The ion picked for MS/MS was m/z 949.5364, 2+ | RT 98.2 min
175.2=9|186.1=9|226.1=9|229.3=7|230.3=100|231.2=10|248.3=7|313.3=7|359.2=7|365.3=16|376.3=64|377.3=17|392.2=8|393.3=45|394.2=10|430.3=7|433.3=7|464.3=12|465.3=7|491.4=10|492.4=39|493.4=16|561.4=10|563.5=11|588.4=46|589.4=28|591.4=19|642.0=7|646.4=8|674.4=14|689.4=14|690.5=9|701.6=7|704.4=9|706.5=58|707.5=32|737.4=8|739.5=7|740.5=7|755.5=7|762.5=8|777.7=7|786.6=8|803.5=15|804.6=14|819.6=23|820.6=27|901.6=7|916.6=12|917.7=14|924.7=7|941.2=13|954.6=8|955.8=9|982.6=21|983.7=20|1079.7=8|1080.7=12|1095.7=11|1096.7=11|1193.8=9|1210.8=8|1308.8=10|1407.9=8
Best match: (+229.16)-YVVDLYLNTPDK(+229.16)
Chance of being right: 0.99
Elemental formula: C83[13C]8H142N16[15N]2O25
Bond coverage: 11 of 11
Protein: Ankyrin repeat and LEM domain-containing protein 2 (ANKLE2, Q86XL3)
Taxon: Homo sapiens
Measured neutral mass: 1897.058 Da
Residues whose order the peaks leave open: none
Ion assignments: 376.3: y1, 491.4: y2, 588.4: y3, 689.4: y4, 803.5: y5, 916.6: y6, 1079.7: y7, 393.3: b1, 492.4: b2, 591.4: b3, 706.5: b4, 819.6: b5, 982.6: b6, 1095.7: b7, 1407.9: b10, 359.2: y1-NH3, 365.3: a1, 464.3: a2, 563.5: a3, 954.6: a6, 377.3: y1 M+1, 394.2: b1 M+1, 493.4: b2 M+1, 707.5: b4 M+1

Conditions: The material is from Homo sapiens. Proteolysis: trypsin. Note that the data were acquired on Orbitrap Fusion with HCD fragmentation. Low-resolution MS/MS; allow 0.5 m/z on fragment masses.